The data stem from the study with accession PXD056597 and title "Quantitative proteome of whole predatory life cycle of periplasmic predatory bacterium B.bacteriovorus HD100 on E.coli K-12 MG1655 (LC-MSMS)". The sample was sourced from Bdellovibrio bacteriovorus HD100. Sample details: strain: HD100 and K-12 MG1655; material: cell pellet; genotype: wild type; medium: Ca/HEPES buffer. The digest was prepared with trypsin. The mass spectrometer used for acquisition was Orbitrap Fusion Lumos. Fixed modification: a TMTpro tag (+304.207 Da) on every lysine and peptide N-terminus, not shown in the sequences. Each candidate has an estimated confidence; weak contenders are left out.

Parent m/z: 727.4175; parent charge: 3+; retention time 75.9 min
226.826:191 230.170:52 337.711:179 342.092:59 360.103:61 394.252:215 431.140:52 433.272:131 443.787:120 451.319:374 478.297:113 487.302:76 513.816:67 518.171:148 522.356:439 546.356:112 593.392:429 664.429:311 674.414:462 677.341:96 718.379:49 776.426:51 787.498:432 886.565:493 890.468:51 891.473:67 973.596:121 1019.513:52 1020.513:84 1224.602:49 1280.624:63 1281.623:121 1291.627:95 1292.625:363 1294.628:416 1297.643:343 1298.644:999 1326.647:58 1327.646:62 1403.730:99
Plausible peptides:
* QLQLVSAEDDLAAAK (99%)
Modifications: only the fixed ones
Molecular formula: C83[13C]14H164N20[15N]4O31
Monoisotopic mass: 2179.2345 Da
Bonds covered: 11 of 14
Source protein: Uncharacterized protein (Bd1797, Q6MM47)
Explained peaks: [(342.092, "internal-EDD-H2O"), (360.103, "internal-EDD"), (431.140, "internal-AEDD"), (433.272, "b1"), (451.319, "y1"), (522.356, "y2"), (546.356, "b2"), (593.392, "y3"), (664.429, "y4"), (674.414, "b3"), (787.498, "b4"), (886.565, "b5"), (973.596, "b6"), (1403.730, "b10")]